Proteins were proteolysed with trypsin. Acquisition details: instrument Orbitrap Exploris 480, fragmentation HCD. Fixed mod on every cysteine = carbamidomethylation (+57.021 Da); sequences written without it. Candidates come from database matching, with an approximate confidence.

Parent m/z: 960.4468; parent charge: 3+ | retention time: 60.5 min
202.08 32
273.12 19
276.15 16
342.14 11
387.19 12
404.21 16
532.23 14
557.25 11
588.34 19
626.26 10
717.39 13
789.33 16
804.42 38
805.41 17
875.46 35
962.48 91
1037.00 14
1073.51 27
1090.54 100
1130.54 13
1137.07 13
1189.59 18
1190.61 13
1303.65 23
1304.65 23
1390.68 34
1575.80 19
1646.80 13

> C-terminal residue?
Lysine [K].

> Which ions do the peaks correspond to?
202.08 b2; 273.12 b3; 276.15 y2; 342.14 b4-H2O; 387.19 y3-NH3; 404.21 y3; 532.23 b6; 588.34 y5; 789.33 b8; 804.42 y7; 875.46 y8; 962.48 y9; 1037.00 y21-H2O 2+; 1073.51 y10-NH3; 1090.54 y10; 1189.59 y11; 1303.65 y12; 1304.65 y12 iso1; 1390.68 y13; 1646.80 y16

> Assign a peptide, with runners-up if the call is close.
SNASTAEQSNATAAGQSNVQSASEALQEK (near certain)

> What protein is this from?
Reelin domain-containing protein (RvY_09979, A0A1D1VB89, Ramazzottius varieornatus), residues 665 to 693.

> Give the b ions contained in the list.
b2, b3, b6 and b8.

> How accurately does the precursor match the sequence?
We calculate m/z 960.4465, so the error is +0.3 ppm.

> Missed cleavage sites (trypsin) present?
None were missed.